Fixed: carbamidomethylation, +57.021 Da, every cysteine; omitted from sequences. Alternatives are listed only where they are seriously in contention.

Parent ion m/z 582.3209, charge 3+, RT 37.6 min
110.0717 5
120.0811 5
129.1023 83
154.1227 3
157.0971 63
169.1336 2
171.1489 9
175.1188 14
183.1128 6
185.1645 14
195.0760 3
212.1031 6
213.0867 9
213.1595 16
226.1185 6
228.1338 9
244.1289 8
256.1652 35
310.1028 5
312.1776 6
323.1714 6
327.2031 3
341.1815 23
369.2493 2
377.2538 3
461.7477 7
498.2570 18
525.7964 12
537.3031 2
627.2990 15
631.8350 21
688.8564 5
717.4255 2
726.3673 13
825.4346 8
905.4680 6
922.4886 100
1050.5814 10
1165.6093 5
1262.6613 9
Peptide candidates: {"[+43.0058]-IVLNPDKPVVEWHR": "probable, 90%"}
Chemical formula: C80H125N23O21
Error: -0.7 ppm
Matched intensity: 91%
Bond coverage: 13 of 13
Protein: ADP-dependent glucokinase (Adpgk, Q8VDL4)
Organism: Mus musculus
Measured neutral mass: 1743.941 Da
Order taken from the database: none
Labelled peaks:
922.4886  y_7
129.1023  a_1
157.0971  b_1
256.1652  b_2
341.1815  int PDK
631.8350  y_10^2
498.2570  y_3
213.1595  int VL
627.2990  y_4
175.1188  y_1
185.1645  int VL-28
726.3673  y_5
525.7964  y_8^2
1050.5814  y_8
1262.6613  y_10
228.1338  int LN
213.0867  int PD
244.1289  int DK
825.4346  y_6
461.7477  y_7^2
312.1776  y_2
212.1031  int NP
905.4680  y_7-17
110.0717  Imm-H
688.8564  y_11^2
1165.6093  y_9
327.2031  int VLN
537.3031  int PDKPV
369.2493  b_3

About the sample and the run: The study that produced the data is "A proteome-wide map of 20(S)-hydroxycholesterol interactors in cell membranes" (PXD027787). The material is from Mus musculus. A biotinylated, photoreactive chemoproteomics probe mimicking the osteogenic oxysterol 20(S)-hydroxycholesterol was used to map its protein interactors in membranes of living mouse fibroblasts. Probe pulldowns with competition by 20(S)-hydroxycholesterol and related sterols were quantified by TMT multiplexing or label-free analysis. Sample conditions: strain: NIH3T3; material: cell lysate; extract: biotinylated 20(S)-hydroxycholesterol probe pulldown. The digesting enzyme was trypsin. Fragmentation | HCD.